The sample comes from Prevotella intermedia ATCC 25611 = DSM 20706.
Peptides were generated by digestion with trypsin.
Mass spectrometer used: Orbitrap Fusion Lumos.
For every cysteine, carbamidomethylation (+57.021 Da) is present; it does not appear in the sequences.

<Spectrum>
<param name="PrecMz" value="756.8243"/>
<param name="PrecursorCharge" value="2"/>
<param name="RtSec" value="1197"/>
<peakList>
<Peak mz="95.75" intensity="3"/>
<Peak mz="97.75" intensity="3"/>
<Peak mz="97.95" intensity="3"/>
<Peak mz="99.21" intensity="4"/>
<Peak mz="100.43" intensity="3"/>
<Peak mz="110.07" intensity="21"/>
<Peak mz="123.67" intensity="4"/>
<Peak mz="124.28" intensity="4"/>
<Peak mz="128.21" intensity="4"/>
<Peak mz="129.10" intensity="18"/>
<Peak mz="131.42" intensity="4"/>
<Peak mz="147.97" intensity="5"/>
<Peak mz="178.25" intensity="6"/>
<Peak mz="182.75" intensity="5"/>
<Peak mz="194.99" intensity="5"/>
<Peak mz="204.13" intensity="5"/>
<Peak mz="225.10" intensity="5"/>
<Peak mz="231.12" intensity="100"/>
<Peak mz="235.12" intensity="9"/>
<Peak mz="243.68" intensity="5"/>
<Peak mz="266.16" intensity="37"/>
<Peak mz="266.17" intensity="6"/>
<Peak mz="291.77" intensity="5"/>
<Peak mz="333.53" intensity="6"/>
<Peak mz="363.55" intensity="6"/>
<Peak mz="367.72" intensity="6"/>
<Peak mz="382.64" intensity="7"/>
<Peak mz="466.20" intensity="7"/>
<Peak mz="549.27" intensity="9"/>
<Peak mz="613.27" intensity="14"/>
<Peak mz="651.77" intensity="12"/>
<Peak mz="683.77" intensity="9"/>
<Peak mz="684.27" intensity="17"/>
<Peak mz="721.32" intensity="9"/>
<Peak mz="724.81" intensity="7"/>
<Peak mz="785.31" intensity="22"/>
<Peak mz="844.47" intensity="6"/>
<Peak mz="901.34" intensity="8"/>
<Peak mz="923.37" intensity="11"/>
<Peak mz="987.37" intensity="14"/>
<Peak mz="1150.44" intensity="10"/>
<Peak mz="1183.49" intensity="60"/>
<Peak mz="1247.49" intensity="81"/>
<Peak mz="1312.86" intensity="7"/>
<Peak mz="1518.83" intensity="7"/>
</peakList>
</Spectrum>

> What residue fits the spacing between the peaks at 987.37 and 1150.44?
Peak-to-peak difference 163.07; matches tyrosine (Y), residue mass 163.06.

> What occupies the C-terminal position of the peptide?
It is lysine (K).

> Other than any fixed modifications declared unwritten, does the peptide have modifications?
The answer is yes: oxidation on M11.

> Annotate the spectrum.
y4+ at 466.20; y5+ at 613.27; y7+ at 785.31; y9+ at 987.37; y10+ at 1150.44; y11+ at 1247.49; b2+ at 266.16; b12++ at 683.77; y1-H2O+ at 129.10; y5-CH4SO+ at 549.27; y7-CH4SO+ at 721.32; y9-CH4SO+ at 923.37; y11-CH4SO+ at 1183.49; imm(H) at 110.07

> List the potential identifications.
KHPYSDGDFGM(ox)DK
Assignment confidence: 99%

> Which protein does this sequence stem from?
Rhomboid family intramembrane serine protease (CTM62_05045, A0A2D3L6D8), residues 217 to 229; it is shared, with other genes numbering 11.

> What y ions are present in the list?
y4, y5, y7, y9, y10 and y11.

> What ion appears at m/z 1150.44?
The identity of the m/z 1150.44 peak is y10+: the last 10 residues (YSDGDFGMDK), charge 1+.